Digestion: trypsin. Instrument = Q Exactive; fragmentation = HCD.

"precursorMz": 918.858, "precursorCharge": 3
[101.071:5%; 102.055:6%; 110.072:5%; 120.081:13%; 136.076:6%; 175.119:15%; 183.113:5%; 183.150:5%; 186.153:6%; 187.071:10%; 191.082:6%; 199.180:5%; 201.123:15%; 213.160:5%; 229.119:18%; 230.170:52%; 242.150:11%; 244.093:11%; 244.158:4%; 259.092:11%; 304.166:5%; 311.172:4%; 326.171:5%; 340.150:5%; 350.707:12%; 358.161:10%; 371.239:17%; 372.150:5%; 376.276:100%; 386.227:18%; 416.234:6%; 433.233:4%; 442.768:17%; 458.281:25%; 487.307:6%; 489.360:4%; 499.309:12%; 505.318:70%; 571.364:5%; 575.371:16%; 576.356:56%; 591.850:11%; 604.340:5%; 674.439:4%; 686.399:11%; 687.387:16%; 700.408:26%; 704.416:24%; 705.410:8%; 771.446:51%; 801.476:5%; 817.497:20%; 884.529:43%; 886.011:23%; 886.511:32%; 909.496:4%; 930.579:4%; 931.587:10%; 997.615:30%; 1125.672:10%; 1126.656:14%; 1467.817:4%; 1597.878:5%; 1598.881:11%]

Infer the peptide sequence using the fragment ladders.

Precursor at m/z 918.858 and 3+, hence neutral mass 2753.552 Da.

y series, C-terminal residue first, counted from water plus a proton (19.018):
y1 376.276: +357.258 = K(+229.16)
y2 505.318: +129.042 = E
y3 576.356: +71.038 = A
y4 704.416: +128.060 = Q
y5 817.497: +113.081 = L/I
y6 930.579: +113.082 = L/I
Going from the last y ion to the whole peptide (MH+): 1823.98 = residues left unassigned

The b series goes from the N-terminus, and its starting value is a proton (1.007):
b ion 458.281: +457.274 = a gap consistent with D + L/I, or E + V, or M + P, after taking off the terminal +229.16
b ion 571.364: +113.083 = L/I
b ion 700.408: +129.044 = E
b ion 771.446: +71.038 = A
b ion 884.529: +113.083 = L/I
b ion 997.615: +113.086 = L/I
b ion 1125.672: +128.057 = Q
b ion 1467.817: +342.145 = residues left unassigned

Joining the ladders at b 1467.817 and y 930.579: 357.17 = residues left unassigned

Partial sequence: [gap 457.274]LEALLQ[gap 342.145][gap 357.17]LLQAEK(tmt). Leu and Ile weigh the same, so both are written L.

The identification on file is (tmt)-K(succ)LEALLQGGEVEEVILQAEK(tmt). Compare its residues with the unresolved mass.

The gap of 457.274 is (tmt)-K(succ), calculated 457.274.
The gap of 342.145 is GGEV, calculated 342.154.
The gap of 357.17 is EEV, calculated 357.154.
Its calculated mass is 2753.547 Da, and the precursor gives 2753.552.

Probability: 90%
Fragment annotation: 101.071 imm. Q; 102.055 imm. E; 187.071 int(GE); 201.123 int(EV-CO); 213.160 int(VI); 229.119 int(EV); 230.170 whole tag; 242.150 int(LQ); 244.093 int(GGE); 244.158 y2-H2O++; 259.092 int(EE); 340.150 int(EVE-H2O); 350.707 b3++; 358.161 int(EVE); 372.150 int(QGGE); 376.276 y1; 386.227 b4++; 442.768 b5++; 458.281 b1; 487.307 y2-H2O; 499.309 b6++; 505.318 y2; 571.364 b2; 576.356 y3; 591.850 b8++; 686.399 y4-H2O; 687.387 y4-NH3; 700.408 b3; 704.416 y4; 771.446 b4; 817.497 y5; 884.529 b5; 930.579 y6; 997.615 b6; 1125.672 b7; 1467.817 b11